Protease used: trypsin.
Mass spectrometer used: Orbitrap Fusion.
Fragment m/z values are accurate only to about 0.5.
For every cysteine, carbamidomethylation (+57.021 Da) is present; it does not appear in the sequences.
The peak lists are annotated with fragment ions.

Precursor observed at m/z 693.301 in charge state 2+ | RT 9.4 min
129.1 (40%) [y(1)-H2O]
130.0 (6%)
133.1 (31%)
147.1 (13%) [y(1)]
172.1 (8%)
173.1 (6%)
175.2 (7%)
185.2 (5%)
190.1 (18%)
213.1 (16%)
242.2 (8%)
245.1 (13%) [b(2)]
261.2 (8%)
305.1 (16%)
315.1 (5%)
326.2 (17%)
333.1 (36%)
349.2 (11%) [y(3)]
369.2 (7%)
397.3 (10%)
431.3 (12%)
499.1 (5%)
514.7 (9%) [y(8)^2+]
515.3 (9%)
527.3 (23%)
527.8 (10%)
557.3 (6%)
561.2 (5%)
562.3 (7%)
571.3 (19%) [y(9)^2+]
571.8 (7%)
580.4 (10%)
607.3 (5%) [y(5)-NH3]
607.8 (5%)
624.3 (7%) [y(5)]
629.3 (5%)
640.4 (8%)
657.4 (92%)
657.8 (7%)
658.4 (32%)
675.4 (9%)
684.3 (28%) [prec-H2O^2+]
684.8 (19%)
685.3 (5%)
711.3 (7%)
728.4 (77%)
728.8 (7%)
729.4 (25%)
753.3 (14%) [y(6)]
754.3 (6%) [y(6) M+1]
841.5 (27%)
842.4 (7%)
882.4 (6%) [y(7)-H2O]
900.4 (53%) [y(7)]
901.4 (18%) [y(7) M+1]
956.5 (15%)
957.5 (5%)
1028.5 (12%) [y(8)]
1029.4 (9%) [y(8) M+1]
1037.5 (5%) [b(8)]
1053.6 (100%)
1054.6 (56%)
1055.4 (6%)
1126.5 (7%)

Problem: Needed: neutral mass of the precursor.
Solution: From (m/z − 1.00728) × 2 we get 1384.587 Da.

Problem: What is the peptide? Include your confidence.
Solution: EDIKFECDSDK
Probability: 99%

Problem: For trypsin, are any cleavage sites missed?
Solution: The count is 1, after K4.

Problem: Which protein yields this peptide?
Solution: Histidine kinase (Nmar_1247, A9A1G4), residues 432 to 442.

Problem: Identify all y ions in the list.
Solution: y1, y3, y5, y6, y7, y8 and y9.